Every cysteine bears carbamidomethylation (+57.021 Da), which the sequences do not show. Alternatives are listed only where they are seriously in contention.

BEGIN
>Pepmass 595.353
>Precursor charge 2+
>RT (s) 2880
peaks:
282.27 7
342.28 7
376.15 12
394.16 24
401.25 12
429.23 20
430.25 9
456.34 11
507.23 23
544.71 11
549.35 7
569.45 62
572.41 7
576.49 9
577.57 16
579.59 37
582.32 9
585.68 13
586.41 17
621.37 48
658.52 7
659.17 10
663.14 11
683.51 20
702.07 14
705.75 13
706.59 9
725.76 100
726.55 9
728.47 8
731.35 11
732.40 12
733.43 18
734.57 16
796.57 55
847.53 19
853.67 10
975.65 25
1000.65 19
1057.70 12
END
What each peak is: y4 at 394.16, y5 +I at 507.23, y6 +N at 621.37, y8 +LI at 847.53, y9 +K at 975.65, b4 at 456.34, b5 +I at 569.45, b6 +N at 683.51, b6²⁺ at 342.28, b7 +I at 796.57, b8 +G at 853.67, b9 +F at 1000.65, b10 +G at 1057.70, y4-H2O at 376.15, precursor-H2O²⁺ at 586.41
Likeliest peptide: TIKLINIGFGN (99%)
Modifications: none
Elemental formula: C55H92N14O15
Bonds covered: 9 of 10
Species: Bacillus subtilis
Neutral mass: 1188.691 Da
Residues the ladder does not order: T1-I2

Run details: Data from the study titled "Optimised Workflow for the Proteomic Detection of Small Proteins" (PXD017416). Organism: Bacillus subtilis subsp. subtilis str. 168. Experimental condition: strain: 168 trp+; material: cells (intracellular proteins); extract: Arg-C digest; method: LTQ Orbitrap Elite, CID. MS2 fragmentation method: CID. Low-resolution MS/MS; allow 0.5 m/z on fragment masses.